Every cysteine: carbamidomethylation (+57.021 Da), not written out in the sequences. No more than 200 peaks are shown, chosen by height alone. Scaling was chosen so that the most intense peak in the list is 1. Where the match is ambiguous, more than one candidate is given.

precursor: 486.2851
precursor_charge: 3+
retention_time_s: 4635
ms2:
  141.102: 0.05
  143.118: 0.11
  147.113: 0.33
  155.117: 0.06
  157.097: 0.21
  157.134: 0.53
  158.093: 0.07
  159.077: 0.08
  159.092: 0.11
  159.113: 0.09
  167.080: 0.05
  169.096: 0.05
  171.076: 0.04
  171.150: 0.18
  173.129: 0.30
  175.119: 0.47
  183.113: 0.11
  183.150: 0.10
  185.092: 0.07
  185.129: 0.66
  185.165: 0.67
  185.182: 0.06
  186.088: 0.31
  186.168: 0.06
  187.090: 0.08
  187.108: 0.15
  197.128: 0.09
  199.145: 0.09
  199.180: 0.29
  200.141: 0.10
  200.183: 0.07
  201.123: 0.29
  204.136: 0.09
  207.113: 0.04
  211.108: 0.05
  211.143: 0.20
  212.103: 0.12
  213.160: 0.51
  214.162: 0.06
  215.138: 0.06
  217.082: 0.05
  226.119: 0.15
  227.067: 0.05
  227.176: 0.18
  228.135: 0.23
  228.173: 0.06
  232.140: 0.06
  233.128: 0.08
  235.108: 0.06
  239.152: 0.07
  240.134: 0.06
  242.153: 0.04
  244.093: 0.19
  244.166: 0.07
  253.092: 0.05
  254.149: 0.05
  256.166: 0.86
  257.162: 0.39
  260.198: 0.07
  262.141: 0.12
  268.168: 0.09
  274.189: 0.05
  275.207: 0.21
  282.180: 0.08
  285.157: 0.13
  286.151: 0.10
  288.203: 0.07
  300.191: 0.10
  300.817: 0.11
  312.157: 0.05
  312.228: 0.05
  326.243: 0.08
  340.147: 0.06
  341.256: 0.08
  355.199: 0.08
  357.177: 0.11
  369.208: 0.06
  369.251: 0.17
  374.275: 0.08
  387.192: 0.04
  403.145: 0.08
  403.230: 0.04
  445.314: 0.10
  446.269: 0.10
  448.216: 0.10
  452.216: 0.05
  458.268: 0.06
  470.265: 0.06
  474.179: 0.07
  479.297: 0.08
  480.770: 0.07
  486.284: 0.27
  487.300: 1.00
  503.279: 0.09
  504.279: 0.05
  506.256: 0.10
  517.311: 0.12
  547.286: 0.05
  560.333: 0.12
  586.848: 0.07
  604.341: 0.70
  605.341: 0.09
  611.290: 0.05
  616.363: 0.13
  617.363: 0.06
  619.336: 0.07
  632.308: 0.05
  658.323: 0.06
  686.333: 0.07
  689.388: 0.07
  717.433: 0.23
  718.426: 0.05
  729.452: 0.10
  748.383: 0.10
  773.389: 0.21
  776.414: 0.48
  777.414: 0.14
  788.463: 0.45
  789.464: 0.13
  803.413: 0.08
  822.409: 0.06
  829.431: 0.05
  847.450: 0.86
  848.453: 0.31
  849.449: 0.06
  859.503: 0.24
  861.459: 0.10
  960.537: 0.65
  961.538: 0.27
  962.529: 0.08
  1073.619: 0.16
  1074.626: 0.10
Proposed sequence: GAGVVIIASEDAVKK
Reliability: high, 99%
Mods: none; Calculated monoisotopic mass: 1455.8297 Da; Intensity explained: 33%; Protein: 3-ketoacyl-CoA thiolase, mitochondrial (Acaa2, P13437); Protein positions: 256-270; Observed mass: 1455.833 Da; Residues the ladder does not order: G1-G3
Fragment annotation: 147.113 (y1), 158.093 (a3), 186.088 (b3), 187.090 (b3 isotope), 228.135 (int. AGV), 256.166 (int. GVV), 257.162 (a4), 275.207 (y2), 285.157 (b4), 312.228 (int. VVI), 326.243 (int. VII), 369.251 (int. GVVI), 374.275 (y3), 403.145 (int. ASED), 445.314 (y4), 479.297 (b6-H2O), 480.770 (y9^2+), 486.284 (prec^3+), 560.333 (y5), 586.848 (y11^2+), 689.388 (y6), 776.414 (y7), 777.414 (y7 isotope), 829.431 (y8-H2O), 847.450 (y8), 848.453 (y8 isotope), 960.537 (y9), 961.538 (y9 isotope), 1073.619 (y10), 1074.626 (y10 isotope)

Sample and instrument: The sample derives from Rattus norvegicus. Experimental condition: strain: Sprague-Dawley; material: liver; treatment: disulfiram; dose: 100 mg/kg body weight; medium: standard diet; time: 12 weeks. The protein sample was treated with trypsin for digestion. Which instrument and fragmentation? Q Exactive and HCD.